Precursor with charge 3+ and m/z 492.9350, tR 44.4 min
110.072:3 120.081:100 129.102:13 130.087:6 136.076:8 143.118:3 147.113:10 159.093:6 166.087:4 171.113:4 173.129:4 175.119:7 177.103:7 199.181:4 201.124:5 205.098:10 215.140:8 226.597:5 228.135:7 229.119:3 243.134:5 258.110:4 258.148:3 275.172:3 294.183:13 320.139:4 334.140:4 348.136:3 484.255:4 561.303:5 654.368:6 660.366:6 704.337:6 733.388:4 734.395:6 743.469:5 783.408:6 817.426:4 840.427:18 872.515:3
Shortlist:
- KFVDAVLNEWQK (good)
Mods: none | Chemical formula: C69H105N17O19 | Mass error: +4.0 ppm | Explained intensity: 54% | Bond coverage: 5 of 11 | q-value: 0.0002 | Observed mass: 1475.783 Da | Residues whose order the peaks leave open: K1-A5, N8-W10
Identified fragments: immonium F = 120.081, y1-H2O = 129.102, y1-NH3 = 130.087, internal AV-CO = 143.118, y1 = 147.113, immonium W = 159.093, internal AV = 171.113, internal LN = 228.135, y2-NH3 = 258.148, y2 = 275.172, b5 = 561.303, b6 = 660.366, y5 = 704.337, y6 = 817.426

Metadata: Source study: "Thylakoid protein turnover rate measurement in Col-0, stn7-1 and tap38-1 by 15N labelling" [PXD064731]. Sample origin: Arabidopsis thaliana. Sample details: strain: Col-0; genotype: wild type; treatment: 15N metabolic labelling. The sample was digested using trypsin. Precursors were fragmented using HCD; instrument: Orbitrap Exploris 240.